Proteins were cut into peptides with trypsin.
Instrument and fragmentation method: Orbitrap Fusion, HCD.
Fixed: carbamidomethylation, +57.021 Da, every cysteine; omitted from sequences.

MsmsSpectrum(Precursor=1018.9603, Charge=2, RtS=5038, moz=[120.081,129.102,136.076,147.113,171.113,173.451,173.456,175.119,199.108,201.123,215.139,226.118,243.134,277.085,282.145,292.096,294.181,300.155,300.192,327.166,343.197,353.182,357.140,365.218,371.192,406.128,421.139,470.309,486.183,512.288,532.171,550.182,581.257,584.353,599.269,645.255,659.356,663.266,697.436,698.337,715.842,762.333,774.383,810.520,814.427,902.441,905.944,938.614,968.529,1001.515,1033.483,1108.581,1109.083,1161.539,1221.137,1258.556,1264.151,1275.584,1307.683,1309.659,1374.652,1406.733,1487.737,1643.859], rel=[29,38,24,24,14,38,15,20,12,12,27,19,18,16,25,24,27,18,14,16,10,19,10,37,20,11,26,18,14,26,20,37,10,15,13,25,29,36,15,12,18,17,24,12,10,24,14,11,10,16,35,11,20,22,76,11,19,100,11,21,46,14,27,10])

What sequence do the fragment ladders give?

A neutral mass of 2035.906 Da follows from the precursor at m/z 1018.9603 with charge 2+.

Series: y; read from: C-terminus; start: water plus a proton (19.018):
y1 147.113: +128.095 = K
y2 294.181: +147.068 = F
y3 365.218: +71.037 = A
y4 512.288: +147.070 = F
y5 659.356: +147.068 = F
y6 774.383: +115.027 = D
y7 902.441: +128.058 = Q
y8 1033.483: +131.042 = M
y9 1161.539: +128.056 = Q
y10 1275.584: +114.045 = N
y11 1374.652: +99.068 = V
y12 1487.737: +113.085 = L/I
How far from the last y ion to MH+? 549.18 = a gap of unknown composition

b series from the N-terminal end, starting value H+ (1.007):
b(n) 292.096: +291.089 = a gap (could be C(+57.02) + M, in either order)
b(n) 421.139: +129.043 = E
b(n) 550.182: +129.043 = E
b(n) 663.266: +113.084 = L/I
b(n) 762.333: +99.067 = V

Sequence with mass gaps: [gap 291.089]EELVNQMQDFFAFK. Leu and Ile weigh the same, so both are written L.

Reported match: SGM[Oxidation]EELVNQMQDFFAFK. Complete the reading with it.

SGM[Oxidation] weighs 291.089, for the gap of 291.089.
Calculated mass 2035.902 Da; observed 2035.906 Da.

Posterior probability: 0.99
Matched peaks:
120.081 → imm(F)
129.102 → y1-H2O
147.113 → y1
277.085 → M[Oxidation]E internal
292.096 → b3
294.181 → y2
357.140 → b4-CH4SO
365.218 → y3
406.128 → M[Oxidation]EE internal
421.139 → b4
486.183 → b5-CH4SO
512.288 → y4
532.171 → b5-H2O
550.182 → b5
599.269 → b6-CH4SO
645.255 → b6-H2O
659.356 → y5
663.266 → b6
698.337 → b7-CH4SO
762.333 → b7
774.383 → y6
902.441 → y7
1033.483 → y8
1161.539 → y9
1258.556 → y10-NH3
1275.584 → y10
1374.652 → y11
1487.737 → y12
Looks chimeric with: LEPTTAPQTIATWGMSWEDKIINPVVR, charge 3, m/z 1018.53; its peaks: y1 175.119, b2 243.134, y4 470.309, y5 584.353, y6 697.436, y7 810.520, y8 938.614, y14 1643.859